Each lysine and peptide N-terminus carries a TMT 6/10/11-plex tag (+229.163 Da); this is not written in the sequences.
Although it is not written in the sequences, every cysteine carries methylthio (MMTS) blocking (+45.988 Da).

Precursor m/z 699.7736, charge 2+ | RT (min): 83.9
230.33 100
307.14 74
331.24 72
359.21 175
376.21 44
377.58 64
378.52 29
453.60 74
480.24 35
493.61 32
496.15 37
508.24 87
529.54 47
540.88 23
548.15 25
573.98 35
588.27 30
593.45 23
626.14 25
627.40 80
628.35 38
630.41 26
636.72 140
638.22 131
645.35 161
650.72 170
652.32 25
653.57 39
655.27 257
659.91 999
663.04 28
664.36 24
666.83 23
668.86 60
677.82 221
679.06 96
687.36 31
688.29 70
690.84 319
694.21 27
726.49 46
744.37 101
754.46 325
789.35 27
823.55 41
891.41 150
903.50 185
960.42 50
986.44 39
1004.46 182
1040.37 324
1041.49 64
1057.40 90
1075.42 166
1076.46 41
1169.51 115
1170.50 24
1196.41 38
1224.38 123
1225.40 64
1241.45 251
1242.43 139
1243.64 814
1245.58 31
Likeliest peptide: ECFVCTACR
Assignment confidence: almost certain, 99%
Molecular formula: C52[13C]4H92N13[15N]O15S6 | Intensity explained: 41% | Cleavages seen: 8 of 8 | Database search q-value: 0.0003 | Source protein: Four and a half LIM domains protein 2 (FHL2, Q14192) | Location: 184-192 | Protein's organism: Homo sapiens
Peak assignments: 307.14 [y2-NH3], 331.24 [a1], 359.21 [b1], 480.24 [a2], 496.15 [y4], 508.24 [b2], 645.35 [y5], 655.27 [b3], 690.84 [parent-H2O++], 744.37 [y6], 754.46 [b4], 891.41 [y7], 903.50 [b5], 986.44 [b6-H2O], 1004.46 [b6], 1040.37 [y8], 1041.49 [y8 13C], 1057.40 [b7-H2O], 1075.42 [b7], 1076.46 [b7 13C], 1224.38 [b8], 1225.40 [b8 13C]

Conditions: The material is from Homo sapiens. Conditions of this sample: material: decellularised tumour scaffold; clinical group: myxoid liposarcoma. Digest: trypsin. Fragmentation by CID; spectra measured on Orbitrap Fusion. Fragment tolerance: 0.5 m/z.